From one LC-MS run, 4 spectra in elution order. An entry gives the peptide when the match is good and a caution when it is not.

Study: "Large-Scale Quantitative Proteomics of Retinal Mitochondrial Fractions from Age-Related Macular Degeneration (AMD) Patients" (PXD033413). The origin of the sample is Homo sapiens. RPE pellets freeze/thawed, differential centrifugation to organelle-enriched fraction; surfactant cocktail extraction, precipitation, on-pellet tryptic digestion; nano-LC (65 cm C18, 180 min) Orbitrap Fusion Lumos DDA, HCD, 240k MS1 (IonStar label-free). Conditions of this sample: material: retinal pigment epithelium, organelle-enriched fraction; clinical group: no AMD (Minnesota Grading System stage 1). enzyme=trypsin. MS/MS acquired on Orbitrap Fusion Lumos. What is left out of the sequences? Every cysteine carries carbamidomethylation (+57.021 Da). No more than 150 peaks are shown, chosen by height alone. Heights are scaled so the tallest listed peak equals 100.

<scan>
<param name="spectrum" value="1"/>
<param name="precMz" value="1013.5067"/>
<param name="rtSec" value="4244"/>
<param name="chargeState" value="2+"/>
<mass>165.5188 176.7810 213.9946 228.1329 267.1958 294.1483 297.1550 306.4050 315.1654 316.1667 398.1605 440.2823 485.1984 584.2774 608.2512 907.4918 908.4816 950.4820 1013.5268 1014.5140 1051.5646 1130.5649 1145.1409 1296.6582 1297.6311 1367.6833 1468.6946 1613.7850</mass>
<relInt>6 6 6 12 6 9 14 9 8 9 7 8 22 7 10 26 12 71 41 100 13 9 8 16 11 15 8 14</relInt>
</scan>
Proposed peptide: INSVGSTASSSQPLLVHDDV
Confidence: 0.90
Other possibilities: none close
Mods: none
Cleavages seen: 7 of 19
Protein's organism: Homo sapiens
Residues whose order the peaks leave open: I1-N2, V4-T7, S9-Q12, P13-L15, H17-V20
Assigned peaks: b2 at 228.1329 | b3-H2O at 297.1550 | b3 at 315.1654 | y4 at 485.1984 | y5 at 584.2774 | y8 at 907.4918 | y12 at 1296.6582 | y13 at 1367.6833

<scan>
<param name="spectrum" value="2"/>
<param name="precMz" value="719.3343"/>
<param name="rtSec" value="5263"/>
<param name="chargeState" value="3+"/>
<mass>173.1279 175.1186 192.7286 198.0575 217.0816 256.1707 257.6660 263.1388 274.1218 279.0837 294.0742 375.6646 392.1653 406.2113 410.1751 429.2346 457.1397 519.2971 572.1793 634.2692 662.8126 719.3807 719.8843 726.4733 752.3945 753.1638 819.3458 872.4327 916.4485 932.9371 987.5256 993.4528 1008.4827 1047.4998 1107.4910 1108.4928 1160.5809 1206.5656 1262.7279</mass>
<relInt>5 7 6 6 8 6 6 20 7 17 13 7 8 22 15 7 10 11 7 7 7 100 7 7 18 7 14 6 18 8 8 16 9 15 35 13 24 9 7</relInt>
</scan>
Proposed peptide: LCGSGFQSIVNGCQEICVK
Confidence: 0.90
Other possibilities: none close
Mods: only the fixed ones
Cleavages seen: 6 of 18
Protein's organism: Homo sapiens
Residues whose order the peaks leave open: L1-C2, G3-I9, G12-E15, C17-K19
Assigned peaks: b2 at 274.1218 | y3 at 406.2113 | y4 at 519.2971 | b8-H2O at 819.3458 | y17-H2O++ at 932.9371 | y8 at 993.4528 | y9 at 1107.4910 | y9 iso1 at 1108.4928 | y10 at 1206.5656

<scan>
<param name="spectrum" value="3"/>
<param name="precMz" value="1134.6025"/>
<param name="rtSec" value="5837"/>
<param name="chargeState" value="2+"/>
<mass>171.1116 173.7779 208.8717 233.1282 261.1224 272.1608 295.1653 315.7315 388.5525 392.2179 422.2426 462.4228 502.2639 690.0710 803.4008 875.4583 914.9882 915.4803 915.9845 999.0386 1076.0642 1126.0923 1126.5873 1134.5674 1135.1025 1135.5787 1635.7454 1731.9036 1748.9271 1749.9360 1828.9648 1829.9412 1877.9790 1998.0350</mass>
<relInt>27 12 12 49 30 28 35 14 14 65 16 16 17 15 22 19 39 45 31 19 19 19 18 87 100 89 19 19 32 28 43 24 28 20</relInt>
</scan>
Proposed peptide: AVTPAPPIKRWELSSDQPYL
Confidence: 0.90
Other possibilities: none close
Mods: none
Cleavages seen: 7 of 19
Protein's organism: Homo sapiens
Residues whose order the peaks leave open: A1-V2, P4-A5, P7-D16, Y19-L20
Assigned peaks: b2 at 171.1116 | internal PY-CO at 233.1282 | internal PY at 261.1224 | b3 at 272.1608 | y2 at 295.1653 | y3 at 392.2179 | b5-H2O at 422.2426 | y4-H2O at 502.2639 | y15++ at 914.9882 | y17++ at 999.0386 | precursor-NH3++ at 1126.0923 | precursor-NH3++ iso1 at 1126.5873 | y14 at 1731.9036 | b16 at 1748.9271 | b16 iso1 at 1749.9360 | y15 at 1828.9648

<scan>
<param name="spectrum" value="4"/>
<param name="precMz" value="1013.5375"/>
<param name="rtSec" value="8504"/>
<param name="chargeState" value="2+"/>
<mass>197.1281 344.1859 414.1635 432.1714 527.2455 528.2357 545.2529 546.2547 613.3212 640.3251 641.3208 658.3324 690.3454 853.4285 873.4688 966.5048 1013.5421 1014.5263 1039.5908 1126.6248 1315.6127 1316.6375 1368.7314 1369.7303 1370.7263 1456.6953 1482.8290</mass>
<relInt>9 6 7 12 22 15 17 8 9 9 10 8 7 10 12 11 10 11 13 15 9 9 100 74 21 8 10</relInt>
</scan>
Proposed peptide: ISNTELPGDILDELLQQK
Confidence: 0.60
Other possibilities: none close
Assigned peaks: internal SNTE at 432.1714 | b5-H2O at 527.2455 | b5-NH3 at 528.2357 | b5 at 545.2529 | b5 iso1 at 546.2547 | b6-H2O at 640.3251 | b6-NH3 at 641.3208 | b6 at 658.3324 | y7 at 873.4688 | precursor++ at 1013.5421 | y12 at 1368.7314 | y12 iso1 at 1369.7303 | y12 iso2 at 1370.7263